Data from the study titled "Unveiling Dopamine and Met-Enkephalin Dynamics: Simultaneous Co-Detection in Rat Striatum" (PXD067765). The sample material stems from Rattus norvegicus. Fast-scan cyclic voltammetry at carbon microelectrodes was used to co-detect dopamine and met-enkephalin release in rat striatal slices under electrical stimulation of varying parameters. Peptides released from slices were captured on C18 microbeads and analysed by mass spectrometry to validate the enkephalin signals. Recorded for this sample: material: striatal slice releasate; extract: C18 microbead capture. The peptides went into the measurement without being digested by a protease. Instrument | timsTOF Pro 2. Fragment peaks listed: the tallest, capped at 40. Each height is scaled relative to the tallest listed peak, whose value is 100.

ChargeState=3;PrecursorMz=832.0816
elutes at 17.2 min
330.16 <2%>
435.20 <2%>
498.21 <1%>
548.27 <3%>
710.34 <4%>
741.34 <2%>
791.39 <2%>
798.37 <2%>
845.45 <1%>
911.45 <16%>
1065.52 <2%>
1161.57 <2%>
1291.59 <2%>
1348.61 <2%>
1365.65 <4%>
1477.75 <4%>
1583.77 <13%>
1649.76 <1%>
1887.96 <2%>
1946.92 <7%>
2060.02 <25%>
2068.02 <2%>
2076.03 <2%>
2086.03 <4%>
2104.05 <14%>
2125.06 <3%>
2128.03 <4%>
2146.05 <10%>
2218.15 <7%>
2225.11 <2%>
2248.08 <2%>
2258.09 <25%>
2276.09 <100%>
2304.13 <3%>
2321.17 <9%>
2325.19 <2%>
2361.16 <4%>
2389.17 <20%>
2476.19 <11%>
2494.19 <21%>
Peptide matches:
- GDPVESRGLPGPEDDKPTVISELS 0.99
Molecular formula: C106H172N28O41 | Theoretical neutral mass: 2493.2235 Da | Intensity explained: 74% | Backbone bonds with an ion: 13 of 23 | Precursor neutral mass: 2493.223 Da | Residues whose order the peaks leave open: G1-D2, V4-E5, S6-R7, P10-G11, P12-E13, D14-K16, P17-V19, S21-E22
Marked peaks: 435.20 -> y(4) | 845.45 -> y(8) | 1583.77 -> y(15) | 2225.11 -> y(21) | 1161.57 -> y(22)^2+ | 498.21 -> b(5) | 741.34 -> b(7) | 798.37 -> b(8) | 911.45 -> b(9) | 1065.52 -> b(11) | 1291.59 -> b(13) | 1649.76 -> b(16) | 1946.92 -> b(19) | 2060.02 -> b(20) | 2276.09 -> b(22) | 2389.17 -> b(23) | 330.16 -> y(3)-H2O | 2304.13 -> y(22)-H2O | 2258.09 -> b(22)-H2O | 2248.08 -> a(22) | 2361.16 -> a(23) | 2494.19 -> prec